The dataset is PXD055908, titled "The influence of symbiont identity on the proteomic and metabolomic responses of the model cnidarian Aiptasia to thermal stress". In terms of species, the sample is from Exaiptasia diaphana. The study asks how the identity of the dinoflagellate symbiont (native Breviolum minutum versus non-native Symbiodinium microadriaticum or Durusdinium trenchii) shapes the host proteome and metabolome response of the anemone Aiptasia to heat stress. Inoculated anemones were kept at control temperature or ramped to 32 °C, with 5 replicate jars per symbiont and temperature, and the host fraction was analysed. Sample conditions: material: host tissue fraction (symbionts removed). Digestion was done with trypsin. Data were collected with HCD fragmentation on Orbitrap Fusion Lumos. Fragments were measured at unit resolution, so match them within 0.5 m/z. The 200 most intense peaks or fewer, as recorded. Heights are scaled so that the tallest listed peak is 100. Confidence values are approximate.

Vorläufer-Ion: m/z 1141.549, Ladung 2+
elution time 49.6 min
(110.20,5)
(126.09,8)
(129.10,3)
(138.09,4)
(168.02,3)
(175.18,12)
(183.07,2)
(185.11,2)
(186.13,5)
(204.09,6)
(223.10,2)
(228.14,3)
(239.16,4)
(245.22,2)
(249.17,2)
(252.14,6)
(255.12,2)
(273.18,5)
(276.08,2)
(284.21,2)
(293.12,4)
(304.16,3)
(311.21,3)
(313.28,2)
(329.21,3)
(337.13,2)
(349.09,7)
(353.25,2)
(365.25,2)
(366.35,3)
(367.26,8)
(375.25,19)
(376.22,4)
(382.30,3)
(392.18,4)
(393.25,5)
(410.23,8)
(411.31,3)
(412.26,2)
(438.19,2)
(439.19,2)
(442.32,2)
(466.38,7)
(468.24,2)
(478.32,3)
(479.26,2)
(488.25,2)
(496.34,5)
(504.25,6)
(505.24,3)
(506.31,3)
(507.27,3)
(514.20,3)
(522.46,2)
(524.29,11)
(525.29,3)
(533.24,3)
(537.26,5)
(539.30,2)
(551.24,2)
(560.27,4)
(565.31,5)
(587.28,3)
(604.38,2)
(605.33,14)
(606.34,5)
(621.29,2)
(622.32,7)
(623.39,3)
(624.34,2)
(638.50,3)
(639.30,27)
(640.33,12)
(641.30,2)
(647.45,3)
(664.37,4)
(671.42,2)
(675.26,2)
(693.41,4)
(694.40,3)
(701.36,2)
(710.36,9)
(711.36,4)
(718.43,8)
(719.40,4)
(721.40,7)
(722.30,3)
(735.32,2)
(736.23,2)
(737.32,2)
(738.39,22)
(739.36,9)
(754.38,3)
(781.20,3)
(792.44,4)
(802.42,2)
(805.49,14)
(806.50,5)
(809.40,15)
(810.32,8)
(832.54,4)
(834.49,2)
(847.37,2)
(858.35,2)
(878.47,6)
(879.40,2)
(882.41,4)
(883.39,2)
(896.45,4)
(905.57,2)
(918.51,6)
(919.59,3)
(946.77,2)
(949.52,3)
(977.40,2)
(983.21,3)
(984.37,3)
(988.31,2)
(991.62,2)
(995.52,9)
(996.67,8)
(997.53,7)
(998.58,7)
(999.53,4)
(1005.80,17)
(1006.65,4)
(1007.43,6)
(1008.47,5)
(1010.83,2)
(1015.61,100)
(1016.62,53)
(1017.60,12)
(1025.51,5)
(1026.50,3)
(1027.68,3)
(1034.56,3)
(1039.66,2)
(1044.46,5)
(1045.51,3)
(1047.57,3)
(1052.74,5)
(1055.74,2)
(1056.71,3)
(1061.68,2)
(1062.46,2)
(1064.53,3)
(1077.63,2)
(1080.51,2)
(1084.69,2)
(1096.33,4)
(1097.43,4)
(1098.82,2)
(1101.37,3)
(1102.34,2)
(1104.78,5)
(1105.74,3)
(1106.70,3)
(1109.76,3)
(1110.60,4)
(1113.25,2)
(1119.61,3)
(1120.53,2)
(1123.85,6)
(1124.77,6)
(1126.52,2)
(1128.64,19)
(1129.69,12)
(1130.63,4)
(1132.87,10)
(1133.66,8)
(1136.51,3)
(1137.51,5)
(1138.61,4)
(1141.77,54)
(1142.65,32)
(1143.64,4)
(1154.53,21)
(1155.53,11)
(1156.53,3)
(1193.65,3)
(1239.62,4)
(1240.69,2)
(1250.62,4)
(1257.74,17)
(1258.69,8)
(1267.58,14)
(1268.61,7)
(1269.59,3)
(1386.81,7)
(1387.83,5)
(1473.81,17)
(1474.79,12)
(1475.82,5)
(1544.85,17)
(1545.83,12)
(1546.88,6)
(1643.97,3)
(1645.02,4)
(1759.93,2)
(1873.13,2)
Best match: [+57.0215]-NTHNDVASEEIPLSLTEAER 0.65
Assignments: 110.20 imm H; 175.18 y1; 245.22 a2; 255.12 b2-18; 273.18 b2; 304.16 y2; 375.25 y3; 376.22 y3 13C; 382.30 a3; 392.18 b3-18; 393.25 b3-17; 410.23 b3; 411.31 b3 13C; 496.34 a4; 504.25 y4; 507.27 b4-17; 524.29 b4; 525.29 b4 13C; 605.33 y5; 606.34 y5 13C; 621.29 b5-18; 622.32 b5-17; 623.39 b5-17 13C; 639.30 b5; 640.33 b5 13C; 701.36 y6-17; 710.36 a6; 718.43 y6; 719.40 y6 13C; 721.40 b6-17; 722.30 b6-17 13C; 738.39 b6; 739.36 b6 13C; 792.44 b7-17; 805.49 y7; 806.50 y7 13C; 809.40 b7; 810.32 b7 13C; 878.47 b8-18; 896.45 b8; 918.51 y8; 919.59 y8 13C; 998.58 y9-17; 999.53 y9-17 13C; 1005.80 y18^2+; 1007.43 b9-18; 1015.61 y9; 1016.62 y9 13C; 1025.51 b9; 1026.50 b9 13C; 1128.64 y10; 1129.69 y10 13C; 1132.87 parent-18^2+; 1136.51 b10-18; 1137.51 b10-17; 1138.61 b10-17 13C; 1154.53 b10; 1155.53 b10 13C; 1250.62 b11-17; 1257.74 y11; 1258.69 y11 13C; 1267.58 b11; 1268.61 b11 13C; 1386.81 y12; 1387.83 y12 13C; 1473.81 y13; 1474.79 y13 13C; 1544.85 y14; 1545.83 y14 13C; 1643.97 y15; 1645.02 y15 13C